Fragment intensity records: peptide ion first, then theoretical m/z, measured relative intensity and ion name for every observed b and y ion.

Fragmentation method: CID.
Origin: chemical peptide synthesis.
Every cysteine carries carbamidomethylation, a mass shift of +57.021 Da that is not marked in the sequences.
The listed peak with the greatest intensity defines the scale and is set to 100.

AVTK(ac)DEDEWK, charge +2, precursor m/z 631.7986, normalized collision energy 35
272.160 4 b3
333.192 11 y2
442.266 2 b4
462.235 4 y3
496.222 2 y7++
546.746 100 y8++
557.293 4 b5
577.262 5 y4
596.280 3 y9++
686.336 2 b6
706.304 5 y5
801.362 4 b7
821.331 23 y6
930.405 6 b8
991.437 10 y7
1092.484 21 y8
1116.484 8 b9

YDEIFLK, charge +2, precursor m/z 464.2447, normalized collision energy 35
147.113 6 y1
260.197 8 y2
260.678 1 y4++
279.098 47 b2
407.265 21 y3
408.140 18 b3
520.349 21 y4
521.224 10 b4
649.392 100 y5
668.293 4 b5
764.419 41 y6
781.377 7 b6

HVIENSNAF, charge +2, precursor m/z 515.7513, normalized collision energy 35
166.086 16 y1
237.135 5 b2
350.219 3 b3
351.166 2 y3
433.212 100 b8++
438.198 1 y4
479.261 4 b4
593.304 4 b5
680.336 2 b6
681.284 3 y6
794.379 10 b7
865.416 42 b8

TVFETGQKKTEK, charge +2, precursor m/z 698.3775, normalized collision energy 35
201.123 3 b2
276.155 5 y2
348.192 8 b3
377.203 22 y3
460.264 12 y8++
477.234 10 b4
505.298 25 y4
524.785 17 y9++
560.803 8 b10++
578.282 3 b5
598.320 100 y10++
625.325 32 b11++
633.393 12 y5
635.304 53 b6
647.854 8 y11++
761.452 3 y6
763.362 7 b7
818.473 32 y7
891.457 5 b8
919.521 46 y8
1019.552 29 b9
1048.563 14 y9
1120.600 8 b10
1195.632 29 y10
1249.642 10 b11

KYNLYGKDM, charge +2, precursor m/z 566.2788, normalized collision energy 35
265.085 16 y2
292.166 4 b2
393.180 5 y3
406.208 2 b3
450.202 24 y4
491.753 100 b8++
502.231 12 y8++
519.293 18 b4
613.265 24 y5
682.356 19 b5
726.349 10 y6
739.377 13 b6
840.392 25 y7
867.472 42 b7
982.499 4 b8
1003.455 37 y8

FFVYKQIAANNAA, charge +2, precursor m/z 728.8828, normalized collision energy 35
275.135 3 y3
295.144 10 b2
389.178 11 y4
394.213 11 b3
407.218 1 b6++
460.215 23 y5
499.279 4 b8++
531.252 35 y6
532.280 6 y10++
534.797 1 b9++
557.276 11 b4
581.814 16 y11++
591.819 5 b10++
644.336 7 y7
648.840 49 b11++
655.349 6 y12++
684.359 100 b12++
685.371 91 b5
772.395 7 y8
813.429 10 b6
900.490 11 y9
926.513 71 b7
997.551 65 b8
1063.553 17 y10
1068.588 49 b9
1162.621 10 y11
1182.631 18 b10
1296.674 2 b11

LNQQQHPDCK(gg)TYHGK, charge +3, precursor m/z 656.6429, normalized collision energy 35
204.134 4 y2
228.134 24 b2
341.193 4 y3
356.193 20 b3
481.228 5 b8++
484.251 4 b4
504.257 67 y4
561.243 17 b9++
605.304 12 y5
610.280 88 y9++
612.310 7 b5
678.809 59 y10++
682.312 8 b10++
732.836 8 b11++
742.839 14 y11++
749.369 22 b6
806.868 29 y12++
847.442 5 y6
870.897 100 y13++
882.897 21 b13++
911.408 13 b14++
927.919 54 y14++
961.449 14 b8
1007.473 5 y7
1122.500 3 y8
1219.552 8 y9

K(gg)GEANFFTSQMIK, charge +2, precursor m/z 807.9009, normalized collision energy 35
260.197 6 y2
300.167 16 b2
354.191 6 y6++
391.237 17 y3
427.726 2 y7++
429.209 31 b3
500.246 40 b4
501.260 8 y8++
505.241 2 b8++
519.296 14 y4
548.757 2 b9++
558.281 5 y9++
593.800 1 y10++
606.328 44 y5
612.786 5 b10++
614.289 29 b5
658.321 3 y11++
678.306 7 b11++
686.832 4 y12++
707.376 73 y6
734.848 19 b12++
761.358 49 b6
854.444 100 y7
908.426 38 b7
1001.512 72 y8
1009.474 25 b8
1096.506 10 b9
1115.555 80 y9
1186.593 71 y10
1224.564 17 b10
1315.635 31 y11
1355.605 17 b11
1372.657 17 y12
1468.689 27 b12